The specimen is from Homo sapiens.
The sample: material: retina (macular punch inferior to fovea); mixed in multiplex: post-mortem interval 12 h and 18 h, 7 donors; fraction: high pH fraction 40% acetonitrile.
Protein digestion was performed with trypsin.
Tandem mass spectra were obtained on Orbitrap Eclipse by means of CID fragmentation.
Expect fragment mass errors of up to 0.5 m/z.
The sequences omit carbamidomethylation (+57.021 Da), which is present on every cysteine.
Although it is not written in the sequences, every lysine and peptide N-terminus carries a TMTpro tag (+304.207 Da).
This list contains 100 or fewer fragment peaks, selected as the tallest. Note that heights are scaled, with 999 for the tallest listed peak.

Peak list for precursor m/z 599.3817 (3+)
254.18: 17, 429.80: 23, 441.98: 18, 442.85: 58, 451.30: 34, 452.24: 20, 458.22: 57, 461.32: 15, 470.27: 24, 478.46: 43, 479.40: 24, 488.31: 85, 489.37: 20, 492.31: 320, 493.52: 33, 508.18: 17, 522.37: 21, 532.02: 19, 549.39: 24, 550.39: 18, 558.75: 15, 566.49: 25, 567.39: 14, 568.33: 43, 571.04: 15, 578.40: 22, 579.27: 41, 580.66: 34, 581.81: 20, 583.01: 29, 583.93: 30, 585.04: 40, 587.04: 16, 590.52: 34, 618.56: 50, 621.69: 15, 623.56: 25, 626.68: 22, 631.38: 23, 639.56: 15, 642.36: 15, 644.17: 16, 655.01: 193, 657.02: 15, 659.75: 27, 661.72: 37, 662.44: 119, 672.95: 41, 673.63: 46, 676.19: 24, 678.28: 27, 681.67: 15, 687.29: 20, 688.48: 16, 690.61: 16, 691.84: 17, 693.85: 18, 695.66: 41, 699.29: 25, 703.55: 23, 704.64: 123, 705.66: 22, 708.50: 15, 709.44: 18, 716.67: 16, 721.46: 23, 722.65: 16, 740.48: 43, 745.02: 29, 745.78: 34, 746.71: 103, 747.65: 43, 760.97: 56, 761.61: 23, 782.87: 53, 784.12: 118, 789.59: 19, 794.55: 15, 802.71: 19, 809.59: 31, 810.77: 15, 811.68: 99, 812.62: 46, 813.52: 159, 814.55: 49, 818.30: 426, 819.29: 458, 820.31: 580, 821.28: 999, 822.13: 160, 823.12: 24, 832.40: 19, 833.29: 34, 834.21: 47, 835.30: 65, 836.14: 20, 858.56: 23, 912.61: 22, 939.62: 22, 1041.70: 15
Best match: FKVPVEVLTR (confidence 0.99)
Modifications: only the fixed ones
Calculated monoisotopic mass: 1795.1217 Da
Backbone bonds with an ion: 6 of 9
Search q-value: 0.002
Species: Homo sapiens
Order not fixed by the main ion series: P4-E6, L8-T9
Peak identities:
  488.31 y(4)
  489.37 y(4) 13C
  492.31 b(3)²⁺
  655.01 b(6)²⁺
  672.95 y(9)²⁺
  704.64 b(7)²⁺
  811.68 b(9)²⁺
  813.52 y(7)
  814.55 y(7) 13C
  912.61 y(8)